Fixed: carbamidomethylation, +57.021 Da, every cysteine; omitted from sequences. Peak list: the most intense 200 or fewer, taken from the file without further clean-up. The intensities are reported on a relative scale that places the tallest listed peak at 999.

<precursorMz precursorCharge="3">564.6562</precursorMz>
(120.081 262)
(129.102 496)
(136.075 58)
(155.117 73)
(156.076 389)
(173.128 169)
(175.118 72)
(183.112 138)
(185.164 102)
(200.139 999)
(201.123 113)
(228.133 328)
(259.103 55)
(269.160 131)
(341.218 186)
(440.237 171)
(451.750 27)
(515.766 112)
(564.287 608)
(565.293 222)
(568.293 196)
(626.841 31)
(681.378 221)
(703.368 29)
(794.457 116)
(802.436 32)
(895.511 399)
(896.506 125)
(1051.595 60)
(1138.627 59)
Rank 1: NLLVNSGVTLLQGHAR 0.99
Modifications: none | Theoretical neutral mass: 1690.9479 Da | Mass error: -0.6 ppm | Share of listed intensity explained: 55% | Bond coverage: 11 of 15 | From protein: Glutathione reductase (gor, Q88GA5) | Position in protein: 100-115 | Measured neutral mass: 1690.947 Da | Residues the ladder does not order: N1-L2, G7-V8, G13-A15
What each peak is: 173.128 internal VT-CO; 175.118 y1+; 183.112 internal VT-H2O; 200.139 a2+; 201.123 internal VT; 228.133 b2+; 259.103 internal NSG; 341.218 b3+; 440.237 y4+; 568.293 y5+; 626.841 y12++; 681.378 y6+; 794.457 y7+; 895.511 y8+; 1051.595 y10+; 1138.627 y11+

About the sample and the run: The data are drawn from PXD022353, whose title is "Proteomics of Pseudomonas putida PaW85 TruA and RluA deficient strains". The sample was obtained from Pseudomonas putida KT2440. Recorded for this sample: strain: PaW85 (KT2440 isogenic); material: whole cells; genotype: rluA deletion; medium: M9 glucose + casamino acids; time: mid-log phase. Proteins were subjected to digestion with trypsin. What were the spectra measured on? LTQ Orbitrap XL.